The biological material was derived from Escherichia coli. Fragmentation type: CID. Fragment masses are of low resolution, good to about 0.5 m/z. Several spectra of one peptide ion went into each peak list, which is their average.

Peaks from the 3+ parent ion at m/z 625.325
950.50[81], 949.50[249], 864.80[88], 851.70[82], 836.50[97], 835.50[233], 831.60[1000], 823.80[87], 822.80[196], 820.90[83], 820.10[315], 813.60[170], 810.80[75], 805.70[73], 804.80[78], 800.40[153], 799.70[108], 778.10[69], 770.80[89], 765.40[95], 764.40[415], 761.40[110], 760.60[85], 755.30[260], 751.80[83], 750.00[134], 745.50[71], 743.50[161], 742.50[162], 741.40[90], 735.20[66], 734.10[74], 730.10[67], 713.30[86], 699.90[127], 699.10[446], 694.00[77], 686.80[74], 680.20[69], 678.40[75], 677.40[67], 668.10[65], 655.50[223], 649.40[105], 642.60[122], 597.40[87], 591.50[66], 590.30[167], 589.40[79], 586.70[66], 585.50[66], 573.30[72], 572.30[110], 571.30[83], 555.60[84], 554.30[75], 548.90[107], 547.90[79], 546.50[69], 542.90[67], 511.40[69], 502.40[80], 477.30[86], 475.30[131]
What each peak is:
- 475.30: y8^2
- 477.30: b4
- 502.40: y4
- 548.90: y9^2
- 590.30: b5 or y10-H2O^2
- 649.40: y5
- 677.40: b6
- 699.10: y12^2
- 750.00: y13^2
- 764.40: y6
- 765.40: y6 iso1
- 831.60: y14^2
- 835.50: y7
- 836.50: y7 iso1
- 949.50: y8
- 950.50: y8 iso1
Interpretation: LVYTLSTFNADM[Oxidation]LLEK
Confidence: 0.99
Close rivals: none
Mods: oxidation on M12
Explained intensity: 42%
Protein's organism: Escherichia coli
Residues the ladder does not order: L1-V2, L5-S6, L13-K16